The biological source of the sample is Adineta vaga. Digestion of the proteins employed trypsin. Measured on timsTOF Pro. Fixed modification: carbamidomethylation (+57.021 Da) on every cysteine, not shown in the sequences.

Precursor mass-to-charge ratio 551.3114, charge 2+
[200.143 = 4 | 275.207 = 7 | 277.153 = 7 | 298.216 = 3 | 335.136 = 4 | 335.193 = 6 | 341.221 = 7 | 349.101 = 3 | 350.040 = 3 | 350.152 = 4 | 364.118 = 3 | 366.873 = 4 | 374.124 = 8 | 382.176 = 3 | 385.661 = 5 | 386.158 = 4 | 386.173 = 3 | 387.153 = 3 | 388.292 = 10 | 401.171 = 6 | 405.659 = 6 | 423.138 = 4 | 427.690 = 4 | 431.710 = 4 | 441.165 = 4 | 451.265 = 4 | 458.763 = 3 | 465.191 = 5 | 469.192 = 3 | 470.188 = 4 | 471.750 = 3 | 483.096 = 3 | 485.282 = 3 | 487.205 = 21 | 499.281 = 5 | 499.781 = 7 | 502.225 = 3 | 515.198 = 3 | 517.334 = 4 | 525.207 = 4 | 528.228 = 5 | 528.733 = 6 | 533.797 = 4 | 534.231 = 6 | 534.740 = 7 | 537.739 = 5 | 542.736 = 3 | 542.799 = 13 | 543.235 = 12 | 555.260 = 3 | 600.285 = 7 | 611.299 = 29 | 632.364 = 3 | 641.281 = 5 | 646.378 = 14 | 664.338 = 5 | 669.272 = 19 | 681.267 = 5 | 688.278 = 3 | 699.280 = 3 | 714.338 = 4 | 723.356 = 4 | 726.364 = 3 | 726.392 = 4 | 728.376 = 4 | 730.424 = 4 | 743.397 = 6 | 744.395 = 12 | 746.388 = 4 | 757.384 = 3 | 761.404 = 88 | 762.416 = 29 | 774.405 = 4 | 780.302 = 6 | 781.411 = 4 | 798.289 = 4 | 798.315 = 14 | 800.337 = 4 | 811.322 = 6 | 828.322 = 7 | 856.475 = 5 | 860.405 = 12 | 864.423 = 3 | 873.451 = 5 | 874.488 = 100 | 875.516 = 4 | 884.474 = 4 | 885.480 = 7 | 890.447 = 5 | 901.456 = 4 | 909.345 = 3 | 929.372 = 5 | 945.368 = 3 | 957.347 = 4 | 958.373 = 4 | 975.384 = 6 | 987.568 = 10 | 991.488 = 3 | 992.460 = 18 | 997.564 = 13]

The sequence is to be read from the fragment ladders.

Precursor m/z 551.3114, charge 2+, neutral mass 1100.608 Da.

y-ion series, C-terminus onward, starting at 19.018 (water plus a proton):
y2 275.207: +256.189 = tentatively K + K
y3 388.292: +113.085 = L/I
y4 517.334: +129.042 = E
y5 646.378: +129.044 = E
y6 761.404: +115.026 = D
y7 874.488: +113.084 = L/I
y8 987.568: +113.080 = L/I
Gap from the last y ion to MH+: 114.05 = N

The steps fix NLLDEEL<gap 256.189>, where a mass stands for residues that they leave open. Each L may be isoleucine.

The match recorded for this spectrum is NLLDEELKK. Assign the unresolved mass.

Gap 256.189 -> KK (256.190)
Peptide mass: 1100.608 Da (calculated).

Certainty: high
Assignments: 874.488 -> y(7)+, 761.404 -> y(6)+, 487.205 -> LDEE internal, 646.378 -> y(5)+, 542.799 -> p-NH3++, 388.292 -> y(3)+, 987.568 -> y(8)+, 275.207 -> y(2)+, 341.221 -> b(3)+, 743.397 -> y(6)-H2O+, 856.475 -> y(7)-H2O+, 517.334 -> y(4)+, 485.282 -> y(8)-H2O++